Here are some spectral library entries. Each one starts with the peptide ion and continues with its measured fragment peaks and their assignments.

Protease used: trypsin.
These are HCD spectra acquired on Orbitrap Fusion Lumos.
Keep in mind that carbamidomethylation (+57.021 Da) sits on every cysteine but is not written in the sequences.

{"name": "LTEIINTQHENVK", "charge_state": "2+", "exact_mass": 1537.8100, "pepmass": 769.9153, "data": {"326.171": [1000, "b3-H2O"], "969.476": [848, "y8"], "344.182": [779, "b3"], "197.129": [750, "b2-H2O"], "1082.561": [736, "y9"], "215.139": [468, "b2"], "129.102": [427, "y1-H2O"], "626.327": [361, "y5"], "231.098": [312, "TE internal"], "855.433": [310, "y7"], "138.055": 288, "187.144": [280, "a2"], "457.267": [275, "b4"], "952.453": [219, "y8-NH3"], "1195.646": [214, "y10"], "147.113": [193, "y1"], "1324.688": [182, "y11"], "204.087": 182, "429.271": [175, "a4"], "1065.538": [175, "y9-NH3"], "489.267": [156, "y4"], "823.369": 147, "126.055": 141, "936.455": 140, "610.258": 135, "360.225": [132, "y3"], "957.416": 129, "243.134": [120, "EI internal"], "951.468": [116, "y8-H2O"], "130.087": [115, "y1-NH3"], "237.124": 112, "754.385": [112, "y6"], "837.380": 102, "241.082": 99, "142.123": 99, "723.342": 98, "199.181": 96, "213.087": [94, "TE-H2O internal"], "724.294": 92, "136.076": 91, "737.362": [89, "y6-NH3"], "168.066": 88, "175.119": 84, "259.093": 83, "541.784": [81, "y9++"], "480.221": [79, "HENV internal"], "439.257": [78, "b4-H2O"], "355.125": 77, "1064.551": [75, "y9-H2O"], "203.103": [73, "TE-CO internal"], "267.109": [73, "HE internal"], "186.076": 72, "598.327": [71, "y10++"], "1178.609": [71, "y10-NH3"], "1093.530": 70, "481.216": [70, "NTQH internal"], "246.182": [69, "y2"], "1307.671": [64, "y11-NH3"], "178.175": 62, "713.373": [62, "y12++"], "485.240": [58, "y8++"], "594.301": 58, "298.176": 58, "226.119": 56}}
ID confidence: 99%

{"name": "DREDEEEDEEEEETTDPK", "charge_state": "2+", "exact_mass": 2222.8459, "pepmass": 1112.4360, "data": {"244.166": [1000, "y2"], "138.055": 638, "204.087": 576, "1980.696": [296, "b16"], "126.055": 230, "168.066": 218, "1018.360": [205, "b8"], "186.076": 177, "226.155": [172, "y2-H2O"], "129.102": [166, "y1-H2O"], "147.113": [140, "y1"], "516.205": [132, "b4"], "366.140": 94, "1048.555": 91, "903.333": [88, "b7"], "1405.486": [82, "b11"], "1276.445": [67, "b10"], "1147.405": [66, "b9"], "144.066": 63, "1534.527": [62, "b12"], "774.290": [61, "b6"], "1865.670": [56, "b15"], "163.060": 54, "1663.573": [54, "b13"], "127.039": 51, "178.175": 50, "130.087": [49, "y1-NH3"], "274.092": 49, "1963.675": [45, "b16-NH3"], "259.093": [45, "EE internal"], "145.050": 42, "645.247": [41, "b5"], "241.082": [37, "EE-H2O internal"], "1909.717": 36, "561.290": [33, "y5"], "401.179": [31, "b3"], "255.109": [30, "b2-NH3"], "1094.542": 30, "1506.529": [29, "a12"], "1908.722": 28, "1635.575": [28, "a13"], "1248.447": [28, "a10"], "1962.683": [27, "b16-H2O"], "1377.486": [27, "a11"], "460.239": [26, "y4"], "359.193": [26, "y3"], "175.119": 23, "185.092": 23, "209.129": 22, "1213.578": 22, "1050.541": 20, "227.139": [20, "y2-NH3"], "845.473": 19, "1103.916": [19, "precursor-NH3++"], "245.078": [19, "ED internal"], "1001.336": [19, "b8-NH3"], "499.178": [19, "b4-NH3"], "1937.670": 19, "1822.648": 18, "506.303": 18, "388.136": [18, "EEE internal"], "231.098": [18, "ET internal"], "1836.847": 17, "342.130": 17}}
ID confidence: 99%